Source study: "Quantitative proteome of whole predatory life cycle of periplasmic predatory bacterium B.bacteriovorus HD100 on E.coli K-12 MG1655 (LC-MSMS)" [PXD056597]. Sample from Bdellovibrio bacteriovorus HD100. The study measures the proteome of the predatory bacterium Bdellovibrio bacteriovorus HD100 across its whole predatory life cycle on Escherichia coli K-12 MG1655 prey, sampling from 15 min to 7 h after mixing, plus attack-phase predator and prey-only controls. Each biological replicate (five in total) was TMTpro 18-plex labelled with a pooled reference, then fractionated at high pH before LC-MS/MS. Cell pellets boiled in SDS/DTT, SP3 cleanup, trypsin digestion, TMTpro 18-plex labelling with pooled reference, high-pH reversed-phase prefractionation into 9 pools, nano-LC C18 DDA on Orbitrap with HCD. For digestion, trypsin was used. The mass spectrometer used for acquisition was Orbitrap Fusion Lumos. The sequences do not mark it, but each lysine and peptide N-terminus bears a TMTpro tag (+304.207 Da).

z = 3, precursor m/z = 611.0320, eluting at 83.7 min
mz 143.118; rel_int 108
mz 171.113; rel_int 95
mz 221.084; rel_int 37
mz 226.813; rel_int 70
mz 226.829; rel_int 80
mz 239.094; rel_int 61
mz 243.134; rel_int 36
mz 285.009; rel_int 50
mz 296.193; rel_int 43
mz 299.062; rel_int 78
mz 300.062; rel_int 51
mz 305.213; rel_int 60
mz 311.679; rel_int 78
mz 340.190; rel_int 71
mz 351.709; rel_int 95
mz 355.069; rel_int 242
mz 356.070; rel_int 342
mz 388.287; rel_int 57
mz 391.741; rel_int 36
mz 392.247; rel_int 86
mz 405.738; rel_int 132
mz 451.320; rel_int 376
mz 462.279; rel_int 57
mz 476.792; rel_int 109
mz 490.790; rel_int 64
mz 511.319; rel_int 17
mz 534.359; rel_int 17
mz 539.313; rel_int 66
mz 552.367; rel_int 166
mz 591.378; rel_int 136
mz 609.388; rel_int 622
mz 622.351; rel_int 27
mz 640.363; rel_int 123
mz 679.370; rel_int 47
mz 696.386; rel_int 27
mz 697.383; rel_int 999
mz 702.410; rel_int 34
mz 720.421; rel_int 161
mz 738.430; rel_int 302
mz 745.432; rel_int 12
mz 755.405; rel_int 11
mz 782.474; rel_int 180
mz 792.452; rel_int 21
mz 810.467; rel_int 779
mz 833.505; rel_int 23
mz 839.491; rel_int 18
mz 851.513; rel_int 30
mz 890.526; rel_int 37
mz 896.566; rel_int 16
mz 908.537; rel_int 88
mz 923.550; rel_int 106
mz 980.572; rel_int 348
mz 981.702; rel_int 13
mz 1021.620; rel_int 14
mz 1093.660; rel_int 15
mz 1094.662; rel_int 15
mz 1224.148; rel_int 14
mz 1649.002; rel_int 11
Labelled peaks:
143.12,internal GI-CO
171.11,internal GI
243.13,internal LE
296.19,y3-H2O++
305.21,intact tag
392.25,b1
451.32,y1
534.36,y2-H2O
539.31,b2
552.37,y2
591.38,y3-H2O
609.39,y3
622.35,b3-H2O
640.36,b3
679.37,b4-H2O
697.38,b4
720.42,y11++
738.43,y4
782.47,a5
792.45,b5-H2O
810.47,b5
833.51,y5-H2O
851.51,y5
890.53,y6-H2O
908.54,y6
923.55,b6
980.57,b7
1021.62,y7
1093.66,b8
1094.66,b8 isotope
Best candidate: SFTGILGLEGTK [99%]
Precursor mass error: -0.3 ppm | Matched intensity: 73% | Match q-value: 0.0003 | Neutral mass: 1830.074 Da